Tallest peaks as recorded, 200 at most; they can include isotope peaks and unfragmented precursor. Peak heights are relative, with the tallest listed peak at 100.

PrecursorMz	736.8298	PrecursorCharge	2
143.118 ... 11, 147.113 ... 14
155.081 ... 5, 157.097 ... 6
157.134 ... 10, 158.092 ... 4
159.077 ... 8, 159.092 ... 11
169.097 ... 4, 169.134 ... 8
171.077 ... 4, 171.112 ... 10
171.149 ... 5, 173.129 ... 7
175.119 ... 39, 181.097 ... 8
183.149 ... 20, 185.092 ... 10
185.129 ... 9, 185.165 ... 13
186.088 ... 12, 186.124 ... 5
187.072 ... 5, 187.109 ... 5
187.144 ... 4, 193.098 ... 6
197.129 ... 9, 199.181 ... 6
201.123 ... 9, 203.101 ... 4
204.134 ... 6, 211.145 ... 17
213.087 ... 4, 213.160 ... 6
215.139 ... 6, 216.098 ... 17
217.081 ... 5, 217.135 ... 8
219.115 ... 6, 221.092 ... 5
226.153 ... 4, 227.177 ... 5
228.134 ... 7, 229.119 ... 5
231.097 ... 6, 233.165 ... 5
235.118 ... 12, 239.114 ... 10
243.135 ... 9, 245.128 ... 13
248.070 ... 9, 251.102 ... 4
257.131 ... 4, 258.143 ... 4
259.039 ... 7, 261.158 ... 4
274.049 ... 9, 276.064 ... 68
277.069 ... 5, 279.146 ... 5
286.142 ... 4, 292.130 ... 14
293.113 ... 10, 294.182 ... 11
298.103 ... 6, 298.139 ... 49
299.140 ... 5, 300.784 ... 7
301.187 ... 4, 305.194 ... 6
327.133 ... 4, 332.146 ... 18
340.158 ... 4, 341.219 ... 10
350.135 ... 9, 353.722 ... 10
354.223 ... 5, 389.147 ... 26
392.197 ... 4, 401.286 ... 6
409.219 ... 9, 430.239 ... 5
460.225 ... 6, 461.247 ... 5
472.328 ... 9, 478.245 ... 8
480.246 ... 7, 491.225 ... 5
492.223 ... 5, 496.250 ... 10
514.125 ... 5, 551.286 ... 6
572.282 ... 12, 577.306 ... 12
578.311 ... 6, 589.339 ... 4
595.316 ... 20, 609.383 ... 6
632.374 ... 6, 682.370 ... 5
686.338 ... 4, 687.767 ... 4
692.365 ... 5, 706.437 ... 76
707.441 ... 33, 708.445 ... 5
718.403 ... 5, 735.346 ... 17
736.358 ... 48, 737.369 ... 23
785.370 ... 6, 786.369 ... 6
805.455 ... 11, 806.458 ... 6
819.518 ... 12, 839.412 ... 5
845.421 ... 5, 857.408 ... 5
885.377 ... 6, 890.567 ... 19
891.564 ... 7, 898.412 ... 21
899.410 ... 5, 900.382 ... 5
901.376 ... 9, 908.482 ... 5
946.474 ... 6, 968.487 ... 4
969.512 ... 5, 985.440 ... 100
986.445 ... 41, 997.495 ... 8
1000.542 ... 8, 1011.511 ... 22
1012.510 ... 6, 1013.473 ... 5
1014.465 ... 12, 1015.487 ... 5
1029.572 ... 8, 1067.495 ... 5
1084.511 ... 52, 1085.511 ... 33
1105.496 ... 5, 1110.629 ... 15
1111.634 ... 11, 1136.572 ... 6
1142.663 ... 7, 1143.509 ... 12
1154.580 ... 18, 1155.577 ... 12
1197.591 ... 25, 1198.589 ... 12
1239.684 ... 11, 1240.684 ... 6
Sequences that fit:
1) DC(cam)LVSYYYFSR | 0.99
Elemental formula: C68H93N15O20S | Calculated mass: 1471.6442 Da | Matched intensity: 28% | Backbone bonds with an ion: 7 of 10 | Residues whose order the peaks leave open: D1-C2, F9-S10
What each peak is: 158.09: y1-NH3+ | 175.12: y1+ | 248.07: a2+ | 276.06: b2+ | 277.07: b2+ isotope | 389.15: b3+ | 392.20: y3-NH3+ | 409.22: y3+ | 460.23: internal-C(cam)LVS | 572.28: y4+ | 898.41: y6+ | 899.41: y6+ isotope | 901.38: b7+ | 985.44: y7+ | 986.45: y7+ isotope | 1084.51: y8+ | 1085.51: y8+ isotope | 1197.59: y9+ | 1198.59: y9+ isotope
Likely interfering peptide: TGGLEIDSDFGGFR (2+, m/z 735.84): 159.08: b2+ | 216.10: b3+ | 686.34: b7+ | 900.38: y8+ | 1013.47: y9+

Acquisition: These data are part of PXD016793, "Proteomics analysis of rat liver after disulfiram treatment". The sample comes from Rattus norvegicus. Sample conditions: strain: Sprague-Dawley; material: liver; treatment: none (standard diet alone); dose: 0 mg/kg body weight; medium: standard diet; time: 12 weeks. Enzyme used for proteolysis: trypsin. Acquired on Q Exactive with HCD.